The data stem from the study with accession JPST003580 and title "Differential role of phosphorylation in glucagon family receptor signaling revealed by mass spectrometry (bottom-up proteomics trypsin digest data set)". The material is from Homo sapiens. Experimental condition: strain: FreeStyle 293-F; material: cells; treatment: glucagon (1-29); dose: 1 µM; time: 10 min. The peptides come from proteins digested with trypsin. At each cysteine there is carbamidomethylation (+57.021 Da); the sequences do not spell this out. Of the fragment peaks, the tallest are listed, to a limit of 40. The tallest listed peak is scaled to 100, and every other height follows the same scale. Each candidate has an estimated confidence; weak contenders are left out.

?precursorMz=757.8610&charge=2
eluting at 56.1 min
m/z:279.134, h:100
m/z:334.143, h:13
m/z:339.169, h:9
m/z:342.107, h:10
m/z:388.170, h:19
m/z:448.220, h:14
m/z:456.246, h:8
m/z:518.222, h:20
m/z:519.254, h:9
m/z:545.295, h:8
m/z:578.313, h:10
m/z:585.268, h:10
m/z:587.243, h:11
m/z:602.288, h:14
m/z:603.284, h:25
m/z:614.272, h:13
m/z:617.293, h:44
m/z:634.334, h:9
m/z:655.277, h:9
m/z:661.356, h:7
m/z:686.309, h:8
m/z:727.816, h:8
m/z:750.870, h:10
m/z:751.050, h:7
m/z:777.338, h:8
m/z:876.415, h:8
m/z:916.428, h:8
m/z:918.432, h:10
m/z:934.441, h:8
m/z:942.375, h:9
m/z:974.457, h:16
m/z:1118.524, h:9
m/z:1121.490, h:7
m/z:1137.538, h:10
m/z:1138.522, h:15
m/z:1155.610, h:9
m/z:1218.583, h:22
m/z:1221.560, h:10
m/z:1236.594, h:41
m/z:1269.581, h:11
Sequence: FNVTGTPEQYVPY (prob. 80%) or something else (prob. 20%)
Observed mass: 1513.707 Da
Matched peaks:
m/z:279.134, h:100, assignment:y2
m/z:334.143, h:13, assignment:?
m/z:339.169, h:9, assignment:?
m/z:342.107, h:10, assignment:?
m/z:388.170, h:19, assignment:?
m/z:448.220, h:14, assignment:?
m/z:456.246, h:8, assignment:?
m/z:518.222, h:20, assignment:internal PEQY
m/z:519.254, h:9, assignment:b5
m/z:545.295, h:8, assignment:?
m/z:578.313, h:10, assignment:?
m/z:585.268, h:10, assignment:?
m/z:587.243, h:11, assignment:?
m/z:602.288, h:14, assignment:b6-H2O
m/z:603.284, h:25, assignment:b6-NH3
m/z:614.272, h:13, assignment:?
m/z:617.293, h:44, assignment:internal PEQYV
m/z:634.334, h:9, assignment:?
m/z:655.277, h:9, assignment:?
m/z:661.356, h:7, assignment:?
m/z:686.309, h:8, assignment:?
m/z:727.816, h:8, assignment:?
m/z:750.870, h:10, assignment:?
m/z:751.050, h:7, assignment:?
m/z:777.338, h:8, assignment:?
m/z:876.415, h:8, assignment:?
m/z:916.428, h:8, assignment:?
m/z:918.432, h:10, assignment:?
m/z:934.441, h:8, assignment:?
m/z:942.375, h:9, assignment:?
m/z:974.457, h:16, assignment:b9
m/z:1118.524, h:9, assignment:?
m/z:1121.490, h:7, assignment:?
m/z:1137.538, h:10, assignment:b10
m/z:1138.522, h:15, assignment:?
m/z:1155.610, h:9, assignment:?
m/z:1218.583, h:22, assignment:b11-H2O
m/z:1221.560, h:10, assignment:?
m/z:1236.594, h:41, assignment:b11
m/z:1269.581, h:11, assignment:?